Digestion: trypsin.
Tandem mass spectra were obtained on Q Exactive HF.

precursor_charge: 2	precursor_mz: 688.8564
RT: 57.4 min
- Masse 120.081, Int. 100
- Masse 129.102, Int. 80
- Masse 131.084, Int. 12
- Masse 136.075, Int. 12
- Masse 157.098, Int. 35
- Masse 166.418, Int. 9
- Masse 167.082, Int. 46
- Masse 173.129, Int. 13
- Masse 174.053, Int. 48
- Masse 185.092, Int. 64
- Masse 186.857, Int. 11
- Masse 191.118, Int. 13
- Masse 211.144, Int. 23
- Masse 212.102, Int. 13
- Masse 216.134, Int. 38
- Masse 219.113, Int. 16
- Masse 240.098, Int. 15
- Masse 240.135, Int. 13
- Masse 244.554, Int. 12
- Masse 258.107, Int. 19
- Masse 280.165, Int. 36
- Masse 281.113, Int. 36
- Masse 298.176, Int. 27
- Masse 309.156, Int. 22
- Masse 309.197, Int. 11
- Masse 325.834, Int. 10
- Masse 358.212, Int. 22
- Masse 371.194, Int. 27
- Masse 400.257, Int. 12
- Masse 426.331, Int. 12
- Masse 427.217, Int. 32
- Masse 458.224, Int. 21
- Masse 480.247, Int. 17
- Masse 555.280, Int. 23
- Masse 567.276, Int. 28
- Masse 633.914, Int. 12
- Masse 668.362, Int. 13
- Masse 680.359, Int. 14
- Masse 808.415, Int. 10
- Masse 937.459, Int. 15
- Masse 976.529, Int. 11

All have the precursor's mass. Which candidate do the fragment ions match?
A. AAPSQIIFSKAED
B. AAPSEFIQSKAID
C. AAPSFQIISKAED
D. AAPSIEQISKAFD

It's D: AAPSIEQISKAFD. Matched b and y ion counts: 1 for A, 1 for B, 1 for C and 7 for D.

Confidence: firm
Identified fragments:
281.113	y2 +FD
480.247	y4 +KA
567.276	y5 +S
680.359	y6 +I
808.415	y7 +Q
937.459	y8 +E
240.135	b3 +AAP
309.156	b4-H2O
280.165	int(PSI-H2O)
298.176	int(PSI)
371.194	int(IEQ)
400.257	int(ISKA)
427.217	int(PSIE)
458.224	int(SIEQ)
555.280	int(PSIEQ)
668.362	int(PSIEQI)
120.081	imm F